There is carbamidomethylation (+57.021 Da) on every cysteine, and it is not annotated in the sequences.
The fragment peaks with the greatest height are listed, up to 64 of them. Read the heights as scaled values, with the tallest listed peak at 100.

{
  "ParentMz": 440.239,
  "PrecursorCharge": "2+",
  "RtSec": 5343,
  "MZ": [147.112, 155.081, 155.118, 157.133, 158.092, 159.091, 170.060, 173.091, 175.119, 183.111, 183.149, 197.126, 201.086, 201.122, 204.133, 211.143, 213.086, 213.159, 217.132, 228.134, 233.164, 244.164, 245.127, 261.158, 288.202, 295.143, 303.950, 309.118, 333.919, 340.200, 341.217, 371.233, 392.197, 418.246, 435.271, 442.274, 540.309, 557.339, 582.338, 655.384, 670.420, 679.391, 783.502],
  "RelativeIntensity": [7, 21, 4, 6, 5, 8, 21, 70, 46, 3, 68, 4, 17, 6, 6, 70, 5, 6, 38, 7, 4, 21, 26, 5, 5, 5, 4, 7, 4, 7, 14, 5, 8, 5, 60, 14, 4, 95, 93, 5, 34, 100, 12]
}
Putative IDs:
- AEPFFIR (very high)
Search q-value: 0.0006
Species: Homo sapiens
Order taken from the database: A1-E2
Peak identities: 158.092 (y(1)-17); 173.091 (a(2)); 175.119 (y(1)); 201.086 (b(2)); 217.132 (internal-PF-28); 233.164 (internal-FI-28); 245.127 (internal-PF); 261.158 (internal-FI); 288.202 (y(2)); 295.143 (internal-FF); 340.200 (y(5)(2+)); 392.197 (internal-PFF); 418.246 (y(3)-17); 435.271 (y(3)); 582.338 (y(4)); 679.391 (y(5))

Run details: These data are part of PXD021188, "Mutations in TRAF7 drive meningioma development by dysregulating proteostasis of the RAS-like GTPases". Source organism: Homo sapiens. Digestion enzyme: trypsin. Measurements were performed with Q Exactive HF as the instrument.